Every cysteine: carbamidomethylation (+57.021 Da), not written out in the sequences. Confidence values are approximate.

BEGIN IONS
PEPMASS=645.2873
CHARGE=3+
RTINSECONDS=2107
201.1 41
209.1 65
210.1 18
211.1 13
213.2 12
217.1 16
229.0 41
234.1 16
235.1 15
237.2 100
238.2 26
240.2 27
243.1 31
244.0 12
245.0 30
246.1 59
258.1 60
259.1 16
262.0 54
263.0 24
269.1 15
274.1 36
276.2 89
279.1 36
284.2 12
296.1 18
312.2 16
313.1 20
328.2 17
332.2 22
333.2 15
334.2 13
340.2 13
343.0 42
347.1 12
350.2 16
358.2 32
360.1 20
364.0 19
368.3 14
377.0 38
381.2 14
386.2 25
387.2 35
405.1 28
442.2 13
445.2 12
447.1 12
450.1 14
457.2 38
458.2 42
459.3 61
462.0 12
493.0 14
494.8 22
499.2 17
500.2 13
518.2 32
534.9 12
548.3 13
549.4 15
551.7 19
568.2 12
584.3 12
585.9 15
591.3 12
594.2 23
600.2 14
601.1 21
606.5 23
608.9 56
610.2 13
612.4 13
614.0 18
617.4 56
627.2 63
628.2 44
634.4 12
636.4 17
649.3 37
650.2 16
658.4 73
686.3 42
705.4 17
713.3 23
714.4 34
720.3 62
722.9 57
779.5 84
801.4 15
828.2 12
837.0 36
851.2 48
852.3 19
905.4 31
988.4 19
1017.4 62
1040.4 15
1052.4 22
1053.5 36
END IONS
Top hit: NM[+15.9949]DLEVNNHMAMLEEK [99%]
PTMs: oxidation on M2
Theoretical neutral mass: 1932.8380 Da
Intensity explained: 29%
Cleavages seen: 13 of 15
Measured neutral mass: 1932.840 Da
Order not shown by the fragments: N1-M2, E15-K16
Explained peaks:
ion	m/z
y2 +EK	276.2
y3 +E	405.1
y4 +L	518.2
y5 +M	649.3
y6 +A	720.3
y7 +M	851.2
y8 +H	988.4
y8(2+)	494.8
y9(2+) +N	551.7
y10(2+) +N	608.9
y11(2+) +V	658.4
y12(2+) +E	722.9
y13(2+) +L	779.5
y14(2+) +D	837.0
b2 +NM[+15.9949]	262.0
b3 +D	377.0
b2-17	245.0
y5+i	650.2
y7+i	852.3

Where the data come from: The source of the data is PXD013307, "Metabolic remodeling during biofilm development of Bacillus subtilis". Origin (species): Bacillus subtilis subsp. subtilis NCIB 3610 = ATCC 6051 = DSM 10. Protein cleavage by trypsin. Peptides were fragmented with HCD. Low-resolution MS/MS; allow 0.5 m/z on fragment masses.